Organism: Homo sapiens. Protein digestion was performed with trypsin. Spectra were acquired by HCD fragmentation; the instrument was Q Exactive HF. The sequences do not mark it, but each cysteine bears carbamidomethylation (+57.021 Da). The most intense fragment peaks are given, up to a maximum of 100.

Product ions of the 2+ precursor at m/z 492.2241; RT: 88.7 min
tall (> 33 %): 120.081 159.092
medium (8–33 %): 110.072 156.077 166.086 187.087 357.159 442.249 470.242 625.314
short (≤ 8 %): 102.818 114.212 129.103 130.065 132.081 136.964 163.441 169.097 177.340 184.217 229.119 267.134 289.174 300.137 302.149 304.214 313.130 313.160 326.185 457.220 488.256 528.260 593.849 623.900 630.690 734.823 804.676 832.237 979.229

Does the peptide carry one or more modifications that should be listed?
The answer is no.

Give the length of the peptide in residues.
Its length is 9 residues.

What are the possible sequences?
DGWPAMGIH
Reliability: 99%

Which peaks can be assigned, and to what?
  110.07 Imm-H
  156.08 y_1
  159.09 Imm-W
  169.10 internal PA
  229.12 y_4++
  300.14 internal PAM
  313.16 y_6++
  326.19 y_3
  357.16 internal PAMG
  457.22 y_4
  470.24 internal PAMGI
  528.26 y_5
  625.31 y_6

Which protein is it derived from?
Probable ATP-dependent RNA helicase DDX5 (DDX5, P17844), residues 364 to 372.